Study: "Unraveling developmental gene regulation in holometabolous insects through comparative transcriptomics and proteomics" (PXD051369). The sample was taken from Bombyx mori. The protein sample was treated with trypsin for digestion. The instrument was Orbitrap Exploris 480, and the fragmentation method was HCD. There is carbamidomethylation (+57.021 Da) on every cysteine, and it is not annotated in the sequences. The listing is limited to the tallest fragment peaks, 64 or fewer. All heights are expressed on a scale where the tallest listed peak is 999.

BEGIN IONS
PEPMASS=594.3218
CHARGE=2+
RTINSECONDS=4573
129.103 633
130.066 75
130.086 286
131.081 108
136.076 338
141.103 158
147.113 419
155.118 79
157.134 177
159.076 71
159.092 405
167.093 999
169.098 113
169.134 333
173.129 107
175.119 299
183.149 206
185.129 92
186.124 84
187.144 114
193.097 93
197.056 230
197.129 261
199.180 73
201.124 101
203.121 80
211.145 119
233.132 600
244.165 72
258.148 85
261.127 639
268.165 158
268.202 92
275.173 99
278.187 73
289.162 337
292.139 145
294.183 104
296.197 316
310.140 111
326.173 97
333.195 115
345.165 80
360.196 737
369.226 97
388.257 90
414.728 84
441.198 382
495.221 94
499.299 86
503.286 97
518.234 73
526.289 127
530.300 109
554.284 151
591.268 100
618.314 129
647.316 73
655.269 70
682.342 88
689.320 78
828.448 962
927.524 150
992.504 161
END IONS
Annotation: 147.113 -> y1 +K | 275.173 -> y2 +Q | 388.257 -> y3 +I | 503.286 -> y4 +D | 618.314 -> y5 +D | 828.448 -> y7 +PI | 414.728 -> y7²⁺ | 927.524 -> y8 +V | 261.127 -> b2 +M[Oxidation]L | 360.196 -> b3 +V | 129.103 -> y1-H2O | 130.086 -> y1-NH3 | 258.148 -> y2-NH3 | 197.129 -> b2-CH4SO | 296.197 -> b3-CH4SO | 233.132 -> a2 | 326.173 -> internal-PID | 441.198 -> internal-PIDD | 554.284 -> internal-PIDDI | 682.342 -> internal-PIDDIQ
First choice: M[Oxidation]LVPIDDIQK (almost certain)
Formula: C52H90N12O17S
Precursor mass error: +1.9 ppm
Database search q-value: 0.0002
Observed mass: 1186.629 Da